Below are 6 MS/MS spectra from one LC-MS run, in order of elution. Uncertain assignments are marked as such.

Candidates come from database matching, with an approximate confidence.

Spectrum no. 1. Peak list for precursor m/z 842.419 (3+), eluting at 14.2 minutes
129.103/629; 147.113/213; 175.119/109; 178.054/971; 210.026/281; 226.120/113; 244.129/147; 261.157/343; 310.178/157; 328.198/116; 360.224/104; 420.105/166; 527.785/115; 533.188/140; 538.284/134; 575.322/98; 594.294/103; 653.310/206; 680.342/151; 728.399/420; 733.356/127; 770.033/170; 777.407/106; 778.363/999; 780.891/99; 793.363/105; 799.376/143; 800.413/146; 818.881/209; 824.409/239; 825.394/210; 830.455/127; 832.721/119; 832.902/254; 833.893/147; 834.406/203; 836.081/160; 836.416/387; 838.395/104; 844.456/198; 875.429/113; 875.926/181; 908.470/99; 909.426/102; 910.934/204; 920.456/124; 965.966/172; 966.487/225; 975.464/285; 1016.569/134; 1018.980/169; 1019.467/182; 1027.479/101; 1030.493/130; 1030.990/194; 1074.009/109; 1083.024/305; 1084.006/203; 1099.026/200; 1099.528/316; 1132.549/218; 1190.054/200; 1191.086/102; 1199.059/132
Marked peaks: y(1)-H2O+ 129.103; y(1)+ 147.113; y(2)-NH3+ 244.129; y(2)+ 261.157; b(3)+ 328.198; y(3)+ 360.224; y(5)+ 575.322; b(5)+ 594.294; y(12)++ 680.342; b(14)++ 818.881; precursor-H2O+++ 836.081; b(7)+ 836.416; b(15)++ 875.429; b(15)++ iso1 875.926; y(16)++ 909.426; b(16)++ 910.934; y(17)++ 965.966; b(17)++ 975.464; b(18)++ 1018.980; b(9)-NH3+ 1019.467; y(18)++ 1030.493; y(18)++ iso1 1030.990; b(19)-H2O++ 1074.009; b(19)++ 1083.024; y(19)++ 1099.026; y(19)++ iso1 1099.528; b(20)++ 1132.549; y(21)-NH3++ 1190.054
Potential peptides:
#1 KAQHELEEAEERADIAESQVNK with an M+1 precursor | 0.99

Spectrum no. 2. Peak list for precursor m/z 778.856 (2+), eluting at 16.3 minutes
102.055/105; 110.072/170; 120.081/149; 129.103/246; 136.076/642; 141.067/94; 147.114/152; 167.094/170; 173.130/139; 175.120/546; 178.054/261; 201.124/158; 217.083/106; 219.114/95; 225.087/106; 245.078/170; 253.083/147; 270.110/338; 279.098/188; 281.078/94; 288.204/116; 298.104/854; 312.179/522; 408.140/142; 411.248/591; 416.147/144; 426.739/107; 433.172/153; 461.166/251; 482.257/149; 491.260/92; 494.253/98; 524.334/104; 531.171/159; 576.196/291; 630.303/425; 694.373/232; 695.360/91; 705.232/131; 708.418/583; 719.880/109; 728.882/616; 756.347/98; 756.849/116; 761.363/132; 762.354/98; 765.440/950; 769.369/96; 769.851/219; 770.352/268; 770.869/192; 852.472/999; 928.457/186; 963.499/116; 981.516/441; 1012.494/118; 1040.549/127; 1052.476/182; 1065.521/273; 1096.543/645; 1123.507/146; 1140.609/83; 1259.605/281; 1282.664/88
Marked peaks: none made
Potential peptides: unidentified

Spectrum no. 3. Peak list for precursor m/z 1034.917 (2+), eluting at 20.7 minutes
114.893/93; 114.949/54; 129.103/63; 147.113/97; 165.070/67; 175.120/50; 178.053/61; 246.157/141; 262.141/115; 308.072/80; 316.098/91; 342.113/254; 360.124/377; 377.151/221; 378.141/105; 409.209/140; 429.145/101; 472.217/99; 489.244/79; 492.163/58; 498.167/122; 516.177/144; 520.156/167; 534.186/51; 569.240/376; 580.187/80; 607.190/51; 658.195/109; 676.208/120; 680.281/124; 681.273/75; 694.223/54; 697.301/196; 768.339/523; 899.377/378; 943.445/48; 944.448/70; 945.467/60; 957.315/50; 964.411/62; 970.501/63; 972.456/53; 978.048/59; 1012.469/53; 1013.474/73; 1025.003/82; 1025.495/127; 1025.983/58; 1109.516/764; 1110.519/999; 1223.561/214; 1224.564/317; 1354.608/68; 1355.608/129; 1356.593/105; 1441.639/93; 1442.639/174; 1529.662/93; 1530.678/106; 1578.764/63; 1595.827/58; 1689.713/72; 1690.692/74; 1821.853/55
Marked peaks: y(1)-H2O+ 129.103; y(1)+ 147.113; y(2)+ 262.141; internal M(+15.99)C(+57.02) 308.072; b(3)-H2O+ 360.124; y(3)+ 409.209; b(4)-H2O+ 520.156; y(4)+ 569.240; b(5)-H2O+ 607.190; y(5)-NH3+ 680.281; b(6)-H2O+ 694.223; y(5)+ 697.301; y(6)+ 768.339; y(7)+ 899.377; b(8)+ 957.315; y(8)+ 1012.469; y(8)+ iso1 1013.474; y(9)+ 1109.516; y(9)+ iso1 1110.519; y(10)+ 1223.561; y(10)+ iso1 1224.564; y(11)+ 1354.608; y(11)+ iso1 1355.608; y(12)+ 1441.639; y(12)+ iso1 1442.639
Potential peptides:
#1 ETM(+15.99)C(+57.02)SSMNPIMAQC(+57.02)FDK with an M+3 precursor | 0.99

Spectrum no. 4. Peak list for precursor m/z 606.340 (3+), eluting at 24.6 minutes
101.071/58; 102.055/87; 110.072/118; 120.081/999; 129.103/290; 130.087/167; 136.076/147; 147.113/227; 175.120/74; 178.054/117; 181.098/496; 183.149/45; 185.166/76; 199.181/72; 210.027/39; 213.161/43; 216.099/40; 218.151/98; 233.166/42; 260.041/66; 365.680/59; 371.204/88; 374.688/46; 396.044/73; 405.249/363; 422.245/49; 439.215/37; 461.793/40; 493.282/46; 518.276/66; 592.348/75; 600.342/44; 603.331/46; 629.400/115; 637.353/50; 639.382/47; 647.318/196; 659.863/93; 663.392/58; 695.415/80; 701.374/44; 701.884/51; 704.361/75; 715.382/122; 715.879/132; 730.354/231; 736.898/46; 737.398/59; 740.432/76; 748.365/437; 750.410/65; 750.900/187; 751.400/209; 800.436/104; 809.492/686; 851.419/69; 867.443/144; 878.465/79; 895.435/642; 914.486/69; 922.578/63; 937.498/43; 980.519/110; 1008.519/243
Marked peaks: imm(Q) 101.071; imm(E) 102.055; imm(F) 120.081; y(1)-H2O+ 129.103; y(1)-NH3+ 130.087; y(1)+ 147.113; y(2)+ 218.151; b(6)-H2O++ 365.680; b(3)+ 371.204; b(6)++ 374.688; b(4)+ 518.276; precursor-H2O+++ 600.342; y(6)+ 629.400; b(5)+ 647.318; b(12)++ 715.382; b(12)++ iso1 715.879; b(6)-H2O+ 730.354; b(6)+ 748.365; b(13)++ 750.900; b(13)++ iso1 751.400; b(14)++ 800.436
Potential peptides:
#1 RVDFETVLPMLQAVAK | 0.75
#2 none of these | 0.25

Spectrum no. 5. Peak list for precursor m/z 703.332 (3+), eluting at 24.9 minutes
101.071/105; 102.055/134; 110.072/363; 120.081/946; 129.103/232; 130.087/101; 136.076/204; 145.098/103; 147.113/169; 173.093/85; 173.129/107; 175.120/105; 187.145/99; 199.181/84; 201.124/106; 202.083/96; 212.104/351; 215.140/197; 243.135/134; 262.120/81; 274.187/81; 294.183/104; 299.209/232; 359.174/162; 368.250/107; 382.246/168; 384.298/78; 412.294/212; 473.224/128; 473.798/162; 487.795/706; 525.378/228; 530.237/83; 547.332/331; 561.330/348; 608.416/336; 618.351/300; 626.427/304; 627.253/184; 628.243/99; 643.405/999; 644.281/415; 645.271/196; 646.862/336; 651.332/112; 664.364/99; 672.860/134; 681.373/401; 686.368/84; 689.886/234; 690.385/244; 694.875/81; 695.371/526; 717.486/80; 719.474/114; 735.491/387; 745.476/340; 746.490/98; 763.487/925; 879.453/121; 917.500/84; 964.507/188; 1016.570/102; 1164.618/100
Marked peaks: imm(Q) 101.071; imm(E) 102.055; imm(F) 120.081; y(1)-H2O+ 129.103; y(1)-NH3+ 130.087; a(2)+ 145.098; y(1)+ 147.113; b(2)+ 173.093; y(2)+ 294.183; y(5)+ 664.364; y(7)+ 879.453
Potential peptides:
#1 ATSNVFAM(+15.99)FDQSQIQEFK with an M+1 precursor | 0.30
#2 ATSN(+0.98)VFAM(+15.99)FDQSQIQEFK | 0.10
#3 none of these | 0.60

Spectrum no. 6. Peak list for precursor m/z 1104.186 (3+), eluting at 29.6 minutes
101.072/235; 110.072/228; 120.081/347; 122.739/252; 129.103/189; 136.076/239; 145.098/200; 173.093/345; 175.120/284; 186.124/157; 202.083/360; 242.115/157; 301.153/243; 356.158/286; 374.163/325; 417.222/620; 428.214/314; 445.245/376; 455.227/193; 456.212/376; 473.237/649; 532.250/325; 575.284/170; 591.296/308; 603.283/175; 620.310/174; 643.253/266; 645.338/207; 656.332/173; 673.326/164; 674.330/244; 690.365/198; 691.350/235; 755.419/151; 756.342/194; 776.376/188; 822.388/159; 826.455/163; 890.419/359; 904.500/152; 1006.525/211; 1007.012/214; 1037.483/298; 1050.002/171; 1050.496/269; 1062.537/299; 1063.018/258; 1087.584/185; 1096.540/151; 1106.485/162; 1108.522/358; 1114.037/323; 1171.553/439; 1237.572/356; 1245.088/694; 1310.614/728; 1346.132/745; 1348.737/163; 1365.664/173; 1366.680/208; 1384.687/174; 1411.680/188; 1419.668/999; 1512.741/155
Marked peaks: imm(Q) 101.072; imm(F) 120.081; a(2)+ 145.098; b(2)+ 173.093; y(1)+ 175.120; internal SN 202.083; b(3)-H2O+ 242.115; internal SNV 301.153; b(4)-H2O+ 356.158; b(4)+ 374.163; y(3)+ 417.222; a(5)+ 445.245; b(5)-H2O+ 455.227; b(5)-NH3+ 456.212; b(5)+ 473.237; y(4)+ 532.250; b(6)-NH3+ 603.283; b(6)+ 620.310; y(5)+ 645.338; b(7)-H2O+ 673.326; y(11)-H2O++ 674.330; b(7)+ 691.350; y(6)+ 776.376; b(8)+ 822.388; y(7)+ 890.419; y(8)+ 1037.483; y(17)++ 1050.002; y(17)++ iso1 1050.496; y(9)+ 1108.522; y(18)++ 1114.037; y(19)++ 1171.553; y(10)+ 1237.572; y(20)++ 1245.088; y(21)++ 1310.614; y(22)++ 1346.132; y(11)+ 1365.664; y(23)++ 1419.668; y(12)+ 1512.741
Potential peptides:
#1 ATSNVFAMFDQSQ(+0.98)IQEFKEAFNMIDQNR | 0.50
#2 ATSNVFAMFDQSQIQ(+0.98)EFKEAFNMIDQNR | 0.40
Too few site-determining ions to place the modification firmly.

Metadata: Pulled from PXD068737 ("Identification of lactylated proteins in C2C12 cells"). Taxonomy: Mus musculus. For digestion, trypsin was used. MS instrument: Orbitrap Exploris 480 | fragmentation: HCD.